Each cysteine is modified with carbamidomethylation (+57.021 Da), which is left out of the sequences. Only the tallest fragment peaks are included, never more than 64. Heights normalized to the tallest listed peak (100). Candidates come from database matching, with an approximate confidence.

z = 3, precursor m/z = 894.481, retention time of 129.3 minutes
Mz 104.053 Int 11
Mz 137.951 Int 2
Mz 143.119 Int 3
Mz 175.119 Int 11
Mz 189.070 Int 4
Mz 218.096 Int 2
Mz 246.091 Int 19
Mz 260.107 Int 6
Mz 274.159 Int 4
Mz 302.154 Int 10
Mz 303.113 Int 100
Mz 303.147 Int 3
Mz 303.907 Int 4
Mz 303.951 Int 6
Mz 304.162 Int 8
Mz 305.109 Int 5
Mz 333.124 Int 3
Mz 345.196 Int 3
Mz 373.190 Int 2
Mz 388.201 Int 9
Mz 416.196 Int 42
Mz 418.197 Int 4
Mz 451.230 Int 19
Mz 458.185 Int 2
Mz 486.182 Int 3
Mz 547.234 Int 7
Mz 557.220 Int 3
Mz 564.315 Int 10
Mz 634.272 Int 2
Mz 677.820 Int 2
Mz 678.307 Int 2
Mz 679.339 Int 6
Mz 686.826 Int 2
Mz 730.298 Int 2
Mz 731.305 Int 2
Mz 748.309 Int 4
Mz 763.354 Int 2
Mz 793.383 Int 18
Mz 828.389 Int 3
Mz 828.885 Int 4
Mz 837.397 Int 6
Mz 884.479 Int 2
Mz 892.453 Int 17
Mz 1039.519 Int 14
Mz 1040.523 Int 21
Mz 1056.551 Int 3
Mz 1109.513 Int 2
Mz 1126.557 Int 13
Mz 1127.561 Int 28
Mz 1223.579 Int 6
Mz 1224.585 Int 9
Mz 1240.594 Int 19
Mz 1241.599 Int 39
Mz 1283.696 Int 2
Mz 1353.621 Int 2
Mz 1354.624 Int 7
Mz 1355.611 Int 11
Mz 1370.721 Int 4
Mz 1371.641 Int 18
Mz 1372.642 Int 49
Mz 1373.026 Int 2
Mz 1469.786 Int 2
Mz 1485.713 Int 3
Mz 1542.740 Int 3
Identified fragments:
ion	m/z
y1 +R	175.119
y7	884.479
y9 +TA	1056.551
y12 +GVA	1283.696
y13 +S	1370.721
y14 +V	1469.786
b2 +QM	260.107
b4-17	486.182
b5-17	557.220
M immonium	104.053
Suggested sequence: QMGWALADLLLVSGVATATTLAWHR
P(correct): 90%
Mods: none
Protein's organism: Mus musculus
Neutral mass: 2680.421 Da
Order not shown by the fragments: Q1-M2, G3-L11, G14-A16, T17-A18, T19-H24

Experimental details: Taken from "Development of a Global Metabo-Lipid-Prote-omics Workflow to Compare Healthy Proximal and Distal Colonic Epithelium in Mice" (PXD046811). In terms of species, the sample is from Mus musculus. Recorded for this sample: genotype: wild type; health: healthy. Enzyme used for proteolysis: trypsin. Mass spectrometer: Q Exactive HF-X. Fragmentation method: HCD.